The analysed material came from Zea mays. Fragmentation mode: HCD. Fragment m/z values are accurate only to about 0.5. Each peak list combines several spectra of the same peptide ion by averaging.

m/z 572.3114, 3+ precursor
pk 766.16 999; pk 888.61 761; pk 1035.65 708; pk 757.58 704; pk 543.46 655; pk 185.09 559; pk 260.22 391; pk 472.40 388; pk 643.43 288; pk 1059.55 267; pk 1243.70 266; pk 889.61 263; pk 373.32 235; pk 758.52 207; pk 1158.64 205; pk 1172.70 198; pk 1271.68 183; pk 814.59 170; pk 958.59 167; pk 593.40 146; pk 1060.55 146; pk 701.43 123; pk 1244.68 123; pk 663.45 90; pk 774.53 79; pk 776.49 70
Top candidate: SPTSVAHFMGLDVLIK (confidence 99%)
PTMs: none
Elemental formula: C78H127N19O22S
Monoisotopic mass: 1713.9124 Da
Matched intensity: 80%
Backbone bonds with an ion: 9 of 15
Ion assignments: 185.09: b2; 260.22: y2; 373.32: y3; 472.40: y4; 543.46: b6 or y15+++; 757.58: y7; 758.52: y7 isotope; 766.16: y14++; 814.59: y15++; 888.61: y8; 889.61: y8 isotope; 958.59: b9; 1035.65: y9; 1172.70: y10; 1243.70: b12 or y11